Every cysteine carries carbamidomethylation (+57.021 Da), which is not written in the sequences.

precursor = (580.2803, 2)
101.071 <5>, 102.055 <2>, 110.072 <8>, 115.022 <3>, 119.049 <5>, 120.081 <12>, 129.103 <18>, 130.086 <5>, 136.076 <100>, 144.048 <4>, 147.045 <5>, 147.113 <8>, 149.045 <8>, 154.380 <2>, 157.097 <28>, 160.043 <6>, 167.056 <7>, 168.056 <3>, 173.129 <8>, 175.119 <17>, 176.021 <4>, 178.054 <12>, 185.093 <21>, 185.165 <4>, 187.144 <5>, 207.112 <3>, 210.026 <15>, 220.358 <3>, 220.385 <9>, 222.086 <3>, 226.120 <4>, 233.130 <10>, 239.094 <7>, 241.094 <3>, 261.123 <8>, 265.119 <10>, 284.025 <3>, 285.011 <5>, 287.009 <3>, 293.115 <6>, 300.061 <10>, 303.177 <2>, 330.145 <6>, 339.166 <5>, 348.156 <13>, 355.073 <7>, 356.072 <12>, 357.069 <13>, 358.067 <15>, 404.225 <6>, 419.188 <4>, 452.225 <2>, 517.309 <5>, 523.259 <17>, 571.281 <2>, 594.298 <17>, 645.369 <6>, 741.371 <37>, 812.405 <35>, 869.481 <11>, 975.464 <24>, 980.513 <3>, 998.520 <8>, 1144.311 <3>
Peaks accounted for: imm. Q = 101.071, imm. F = 120.081, imm. Y = 136.076, a2 = 157.097, y1 = 175.119, b2 = 185.093, internal PY-CO = 233.130, internal PY = 261.123, b3-H2O = 330.145, b3 = 348.156, b4 = 419.188, y4 = 523.259, precursor-H2O^2+ = 571.281, y5 = 594.298, y6 = 741.371, y7 = 812.405, y8 = 975.464
Peptide matches: {"SPYAFAGQYR": "99%"}
Molecular formula: C54H74N14O15; Share of listed intensity explained: 54%; Bonds covered: 6 of 9; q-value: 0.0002; Precursor neutral mass: 1158.546 Da; Stretches of unproven order: S1-P2, G7-Y9

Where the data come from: The proteins were cleaved with trypsin. MS used: Orbitrap Fusion. Fragment m/z values are singly charged equivalents where a charge could be assigned, and as recorded otherwise.